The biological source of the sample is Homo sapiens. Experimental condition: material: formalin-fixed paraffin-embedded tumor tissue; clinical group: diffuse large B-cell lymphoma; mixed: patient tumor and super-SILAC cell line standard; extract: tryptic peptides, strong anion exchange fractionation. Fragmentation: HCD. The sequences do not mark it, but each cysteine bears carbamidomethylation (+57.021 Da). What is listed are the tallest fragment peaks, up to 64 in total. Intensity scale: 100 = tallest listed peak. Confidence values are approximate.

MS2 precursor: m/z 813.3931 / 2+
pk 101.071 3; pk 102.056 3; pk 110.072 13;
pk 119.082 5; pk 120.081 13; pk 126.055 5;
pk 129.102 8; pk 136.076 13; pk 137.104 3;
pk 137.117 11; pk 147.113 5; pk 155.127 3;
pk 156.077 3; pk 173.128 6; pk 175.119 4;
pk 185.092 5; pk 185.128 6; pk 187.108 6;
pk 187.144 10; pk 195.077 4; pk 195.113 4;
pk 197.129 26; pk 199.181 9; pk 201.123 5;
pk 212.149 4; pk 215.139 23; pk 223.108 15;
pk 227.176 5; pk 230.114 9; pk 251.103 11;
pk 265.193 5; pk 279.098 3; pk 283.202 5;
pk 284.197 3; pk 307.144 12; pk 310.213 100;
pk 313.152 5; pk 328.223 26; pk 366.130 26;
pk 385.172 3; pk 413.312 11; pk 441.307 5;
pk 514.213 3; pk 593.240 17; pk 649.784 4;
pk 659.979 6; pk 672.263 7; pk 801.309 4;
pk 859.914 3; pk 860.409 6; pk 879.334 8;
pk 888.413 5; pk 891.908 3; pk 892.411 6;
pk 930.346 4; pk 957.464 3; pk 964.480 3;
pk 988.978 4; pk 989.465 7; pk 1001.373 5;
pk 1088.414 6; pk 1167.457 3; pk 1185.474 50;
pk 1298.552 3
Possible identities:
1. LTLLPSAEESYDCK (near certain, 99%)
Mods: only the fixed ones
Chemical formula: C70H112N16O26S
Theoretical neutral mass: 1624.7654 Da
Intensity explained: 70%
Source protein: HLA class II histocompatibility antigen, DQ alpha 1 chain (HLA-DQA1, P01909)
Species: Homo sapiens
Observed mass: 1624.772 Da
Residues whose order the peaks leave open: L1-T2, S6-A7, S10-D12
Ions assigned:
mz,ion
102.056,imm. E
129.102,y1-H2O
136.076,imm. Y
147.113,y1
185.092,PS internal
187.144,a2
197.129,b2-H2O
199.181,LL-CO internal
215.139,b2
223.108,SY-CO internal
227.176,LL internal
251.103,SY internal
279.098,YD internal
307.144,y2
310.213,b3-H2O
328.223,b3
366.130,SYD internal
385.172,PSAE internal
413.312,a4
441.307,b4
514.213,PSAEE internal
593.240,y10^2
649.784,y11^2
672.263,y5
801.309,y6
930.346,y7
1088.414,y9
1167.457,y10-H2O
1185.474,y10
1298.552,y11